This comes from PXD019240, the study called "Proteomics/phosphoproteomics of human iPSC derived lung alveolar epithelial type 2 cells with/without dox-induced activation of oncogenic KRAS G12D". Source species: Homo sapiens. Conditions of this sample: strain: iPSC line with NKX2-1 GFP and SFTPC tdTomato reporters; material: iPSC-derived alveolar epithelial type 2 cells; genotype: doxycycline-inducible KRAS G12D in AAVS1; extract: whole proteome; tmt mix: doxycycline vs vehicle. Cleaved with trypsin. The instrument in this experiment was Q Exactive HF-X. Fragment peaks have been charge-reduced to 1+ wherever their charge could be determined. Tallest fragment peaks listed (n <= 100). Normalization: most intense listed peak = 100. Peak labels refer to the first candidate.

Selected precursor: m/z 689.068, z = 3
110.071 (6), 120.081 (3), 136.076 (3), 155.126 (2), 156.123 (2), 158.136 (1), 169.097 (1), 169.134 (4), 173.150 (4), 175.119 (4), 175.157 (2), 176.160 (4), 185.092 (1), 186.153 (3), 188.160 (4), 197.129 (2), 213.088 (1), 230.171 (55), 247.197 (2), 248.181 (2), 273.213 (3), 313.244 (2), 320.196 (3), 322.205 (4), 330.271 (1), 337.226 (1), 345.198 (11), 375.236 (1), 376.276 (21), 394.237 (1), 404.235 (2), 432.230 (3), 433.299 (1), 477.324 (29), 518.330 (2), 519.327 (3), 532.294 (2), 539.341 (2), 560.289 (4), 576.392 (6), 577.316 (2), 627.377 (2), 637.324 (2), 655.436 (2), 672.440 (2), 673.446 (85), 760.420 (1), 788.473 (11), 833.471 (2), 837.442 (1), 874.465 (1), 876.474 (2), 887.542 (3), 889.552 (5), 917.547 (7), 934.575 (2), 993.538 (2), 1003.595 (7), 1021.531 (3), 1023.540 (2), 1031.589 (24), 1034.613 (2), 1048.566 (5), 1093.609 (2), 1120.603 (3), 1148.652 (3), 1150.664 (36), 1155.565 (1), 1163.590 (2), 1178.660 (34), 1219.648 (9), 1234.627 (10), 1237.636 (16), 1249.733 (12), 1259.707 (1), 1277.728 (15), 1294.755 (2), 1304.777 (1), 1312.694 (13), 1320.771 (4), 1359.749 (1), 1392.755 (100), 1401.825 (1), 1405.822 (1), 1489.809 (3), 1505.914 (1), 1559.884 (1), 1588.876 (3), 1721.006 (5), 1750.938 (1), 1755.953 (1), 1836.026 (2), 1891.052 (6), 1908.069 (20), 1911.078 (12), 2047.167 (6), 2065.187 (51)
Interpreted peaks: 376.276 y(1), 477.324 y(2), 576.392 y(3), 673.446 y(4), 337.226 y(4)^2+, 788.473 y(5), 887.542 y(6), 1034.613 y(7), 1148.652 y(8), 1505.914 y(9), 1721.006 y(11), 345.198 b(1), 432.230 b(2), 560.289 b(3), 917.547 b(4), 1031.589 b(5), 1178.660 b(6), 1277.728 b(7), 1392.755 b(8), 1489.809 b(9), 1588.876 b(10), 655.436 y(4)-H2O, 1259.707 b(7)-H2O, 404.235 a(2), 532.294 a(3), 889.552 a(4), 1003.595 a(5), 1150.664 a(6), 1249.733 a(7), 2065.187 precursor, 169.134 int PV-CO, 185.092 int DP-CO, 197.129 int PV, 213.088 int DP, 120.081 immonium F, 230.171 tag ion
Sequence: [+229.1629]-DSQK[+229.1629]NFVDPVTK[+229.1629]
Conf.: 99%
Calculated monoisotopic mass: 2064.1824 Da
Bond coverage: 11 of 11
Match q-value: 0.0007
From protein: Desmoplakin (DSP, P15924)
Taxon: Homo sapiens
Observed mass: 2064.182 Da